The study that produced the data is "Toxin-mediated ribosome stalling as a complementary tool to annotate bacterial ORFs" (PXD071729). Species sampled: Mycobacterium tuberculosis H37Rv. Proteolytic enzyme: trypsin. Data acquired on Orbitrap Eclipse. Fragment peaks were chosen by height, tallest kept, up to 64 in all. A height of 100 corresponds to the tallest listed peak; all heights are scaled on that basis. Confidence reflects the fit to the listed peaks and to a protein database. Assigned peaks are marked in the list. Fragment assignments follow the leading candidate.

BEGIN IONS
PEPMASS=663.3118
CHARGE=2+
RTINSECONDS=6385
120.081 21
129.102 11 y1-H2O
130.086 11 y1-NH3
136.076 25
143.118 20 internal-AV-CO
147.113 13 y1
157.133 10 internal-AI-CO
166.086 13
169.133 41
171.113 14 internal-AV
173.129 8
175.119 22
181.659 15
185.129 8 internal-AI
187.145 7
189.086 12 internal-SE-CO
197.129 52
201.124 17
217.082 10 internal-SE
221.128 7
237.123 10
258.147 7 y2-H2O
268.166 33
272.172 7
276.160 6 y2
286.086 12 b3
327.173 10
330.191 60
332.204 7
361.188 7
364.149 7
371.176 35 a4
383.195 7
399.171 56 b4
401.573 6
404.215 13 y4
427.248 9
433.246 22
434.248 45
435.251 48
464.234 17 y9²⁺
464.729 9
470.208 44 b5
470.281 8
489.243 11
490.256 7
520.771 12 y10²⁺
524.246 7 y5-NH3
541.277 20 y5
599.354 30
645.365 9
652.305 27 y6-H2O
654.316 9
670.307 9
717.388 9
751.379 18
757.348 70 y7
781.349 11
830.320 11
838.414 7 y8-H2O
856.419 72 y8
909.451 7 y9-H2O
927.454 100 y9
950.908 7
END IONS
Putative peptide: C[Pyro-carbamidomethyl]AAIAVSEHGAEK, 0.70 / other, 0.30
Neutral mass: 1324.609 Da